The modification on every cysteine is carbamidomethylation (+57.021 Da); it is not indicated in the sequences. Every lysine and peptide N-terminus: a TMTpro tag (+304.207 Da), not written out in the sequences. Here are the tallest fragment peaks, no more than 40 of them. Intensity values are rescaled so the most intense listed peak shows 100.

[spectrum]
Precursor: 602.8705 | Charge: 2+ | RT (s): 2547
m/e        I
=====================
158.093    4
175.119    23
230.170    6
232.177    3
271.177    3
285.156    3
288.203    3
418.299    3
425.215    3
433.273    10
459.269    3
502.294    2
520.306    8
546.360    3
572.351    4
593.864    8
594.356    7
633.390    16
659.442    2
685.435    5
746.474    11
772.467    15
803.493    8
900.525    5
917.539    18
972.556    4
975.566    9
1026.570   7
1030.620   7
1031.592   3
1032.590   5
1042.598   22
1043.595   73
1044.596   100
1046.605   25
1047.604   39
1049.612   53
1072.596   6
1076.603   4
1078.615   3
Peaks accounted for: 175.119 [y1], 288.203 [y2], 459.269 [y4], 572.351 [y5], 685.435 [y6], 772.467 [y7], 433.273 [b1], 520.306 [b2], 633.390 [b3], 746.474 [b4], 803.493 [b5], 917.539 [b6], 1030.620 [b7], 158.093 [y1-17], 271.177 [y2-17], 502.294 [b2-18], 593.864 [parent-18^2], 594.356 [parent-17^2], 285.156 [int. LGN]
Proposed sequence: QSLLGNIR
Probability: 0.99
Calculated monoisotopic mass: 1203.7260 Da; Precursor error: +0.4 ppm; Matched intensity: 29%; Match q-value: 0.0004; Protein's organism: Mus musculus; Neutral mass: 1203.726 Da; Specificity: one end was not made by the enzyme; Order taken from the database: none

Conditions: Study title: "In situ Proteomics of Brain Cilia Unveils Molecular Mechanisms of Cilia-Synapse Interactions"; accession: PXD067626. Organism: Mus musculus. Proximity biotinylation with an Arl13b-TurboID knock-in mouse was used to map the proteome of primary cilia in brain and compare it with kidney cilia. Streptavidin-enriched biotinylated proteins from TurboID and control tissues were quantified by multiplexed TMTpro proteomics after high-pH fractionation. Sample conditions: extract: streptavidin-enriched biotinylated proteins; fraction: fraction 10. Proteins were subjected to digestion with trypsin. Fragmentation | HCD.